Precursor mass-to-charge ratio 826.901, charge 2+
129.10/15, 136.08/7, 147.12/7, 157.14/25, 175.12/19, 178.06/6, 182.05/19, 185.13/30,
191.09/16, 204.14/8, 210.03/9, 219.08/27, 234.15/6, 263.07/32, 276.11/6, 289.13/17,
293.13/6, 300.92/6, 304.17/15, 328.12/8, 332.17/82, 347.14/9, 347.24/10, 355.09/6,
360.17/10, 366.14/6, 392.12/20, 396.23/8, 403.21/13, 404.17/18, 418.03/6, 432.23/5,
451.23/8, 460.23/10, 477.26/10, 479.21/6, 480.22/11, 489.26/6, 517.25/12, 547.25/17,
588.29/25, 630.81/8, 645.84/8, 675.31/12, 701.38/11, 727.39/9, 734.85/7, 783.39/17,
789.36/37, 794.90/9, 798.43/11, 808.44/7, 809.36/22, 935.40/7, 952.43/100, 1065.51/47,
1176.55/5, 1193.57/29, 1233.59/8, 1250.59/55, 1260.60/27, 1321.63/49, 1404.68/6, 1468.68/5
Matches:
#1 AIM(+15.99)AGQIYNQNEER [99%]
Modified residues: oxidation on M3
Formula: C68H109N21O25S
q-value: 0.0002
From protein: TlyA family RNA methyltransferase (RAK27_06620, A0AAW9JPD8)
Position in protein: 25-38
Residues whose order the peaks leave open: A1-I2, N11-E12
Assigned peaks: 136.08 immonium Y | 157.14 a2 | 175.12 y1 | 185.13 b2 | 191.09 int M(+15.99)A-CO | 219.08 int M(+15.99)A | 276.11 int M(+15.99)AG | 304.17 y2 | 332.17 b3 | 403.21 b4 | 404.17 int M(+15.99)AGQ | 547.25 y4 | 588.29 b6 | 675.31 y5 | 789.36 y6 | 794.90 precursor-CH4SO++ | 935.40 y7-NH3 | 952.43 y7 | 1065.51 y8 | 1176.55 y9-NH3 | 1193.57 y9 | 1250.59 y10 | 1321.63 y11 | 1468.68 y12

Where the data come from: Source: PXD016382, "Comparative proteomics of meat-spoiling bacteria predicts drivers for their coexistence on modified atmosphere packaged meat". Sample conditions: material: bacterial cells; medium: meat simulation medium; time: exponential growth phase. For digestion, trypsin was used. The measurements used Q Exactive HF-X as the mass spectrometer and HCD for fragmentation.